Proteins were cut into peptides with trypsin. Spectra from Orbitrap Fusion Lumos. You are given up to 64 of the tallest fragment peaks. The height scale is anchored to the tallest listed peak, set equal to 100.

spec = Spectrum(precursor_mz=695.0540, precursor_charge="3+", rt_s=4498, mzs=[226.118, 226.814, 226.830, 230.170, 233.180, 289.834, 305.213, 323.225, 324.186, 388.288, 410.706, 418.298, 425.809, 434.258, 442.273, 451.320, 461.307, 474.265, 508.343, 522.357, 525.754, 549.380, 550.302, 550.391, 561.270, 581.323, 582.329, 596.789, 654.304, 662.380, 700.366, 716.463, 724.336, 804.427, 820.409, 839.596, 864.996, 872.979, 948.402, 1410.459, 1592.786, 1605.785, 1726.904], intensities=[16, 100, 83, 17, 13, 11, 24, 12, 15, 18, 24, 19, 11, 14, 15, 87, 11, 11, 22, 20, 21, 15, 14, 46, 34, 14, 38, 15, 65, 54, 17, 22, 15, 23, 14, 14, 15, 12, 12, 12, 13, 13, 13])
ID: [TMTpro]-HMGW[Trp->Kynurenin]TEAADLIVK[TMTpro] - 85%
Modified residues: a TMTpro tag on the N-terminus, oxidation to kynurenine on W4 and a TMTpro tag on K13 | Chemical formula: C81[13C]14H153N19[15N]4O26S | Theoretical neutral mass: 2082.1429 Da | Precursor error: -1.3 ppm | Explained intensity: 33% | Bonds covered: 8 of 12 | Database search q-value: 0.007 | Observed mass: 2082.140 Da | Residues whose order the peaks leave open: M2-W4, T5-E6
What each peak is: 305.21 -> intact tag | 410.71 -> b4++ | 442.27 -> b1 | 451.32 -> y1 | 525.75 -> b6++ | 550.39 -> y2 | 561.27 -> b7++ | 596.79 -> b8++ | 654.30 -> b9++ | 820.41 -> b4